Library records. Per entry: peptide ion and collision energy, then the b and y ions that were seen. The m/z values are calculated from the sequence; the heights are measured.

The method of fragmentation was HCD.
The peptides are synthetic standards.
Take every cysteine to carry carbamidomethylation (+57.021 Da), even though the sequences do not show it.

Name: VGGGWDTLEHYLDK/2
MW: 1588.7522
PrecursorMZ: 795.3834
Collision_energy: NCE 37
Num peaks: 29
136.074 22 immonium Y
147.113 64 y1
157.097 48 b2
214.119 19 b3
262.140 100 y2
271.140 18 b4
375.224 59 y3
457.219 10 b5
509.764 3 y8^2
538.287 85 y4
567.277 6 y9^2
572.246 10 b6
660.317 5 y10^2
673.294 5 b7
675.346 91 y5
688.828 6 y11^2
745.849 9 y13^2
786.378 20 b8
804.389 51 y6
915.421 4 b9
917.473 34 y7
1018.520 44 y8
1052.480 12 b10
1133.547 70 y9
1215.543 6 b11
1319.627 7 y10
1376.648 4 y11
1433.670 4 y12
1490.691 10 y13

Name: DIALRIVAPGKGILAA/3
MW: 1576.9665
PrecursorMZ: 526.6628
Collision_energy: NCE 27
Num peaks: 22
161.092 7 y2
229.118 17 b2
285.174 1 b5^2
300.155 4 b3
341.716 3 b6^2
363.729 29 y8^2
391.250 3 b7^2
399.248 3 y9^2
426.769 4 b8^2
569.341 5 b5
583.374 2 y12^2
629.398 3 y7
639.916 13 y13^2
652.906 3 b13^2
675.435 100 y14^2
682.425 12 b6
709.448 4 b14^2
726.451 31 y8
744.967 1 b15^2
781.493 13 b7
797.488 9 y9
852.530 26 b8

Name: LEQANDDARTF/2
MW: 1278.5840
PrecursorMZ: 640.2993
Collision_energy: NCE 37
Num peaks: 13
166.086 7 y1
243.134 18 b2
267.134 7 y2
371.193 9 b3
423.235 11 y3
442.230 2 b4
494.272 100 y4
609.299 43 y5
724.326 15 y6
838.369 30 y7
909.406 33 y8
1037.465 16 y9
1166.507 7 y10

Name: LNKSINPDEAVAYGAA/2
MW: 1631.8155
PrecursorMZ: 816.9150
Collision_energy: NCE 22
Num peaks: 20
161.092 19 y2
218.114 25 y3
381.177 62 y4
452.214 45 y5
541.777 10 b10^2
551.282 13 y6
556.345 18 b5
591.312 24 b11^2
626.830 56 b12^2
670.388 60 b6
708.362 40 b13^2
736.873 85 b14^2
772.391 100 b15^2
963.442 66 y10
1011.511 10 b9
1077.485 13 y11
1082.548 18 b10
1181.616 44 b11
1252.653 70 b12
1415.717 13 b13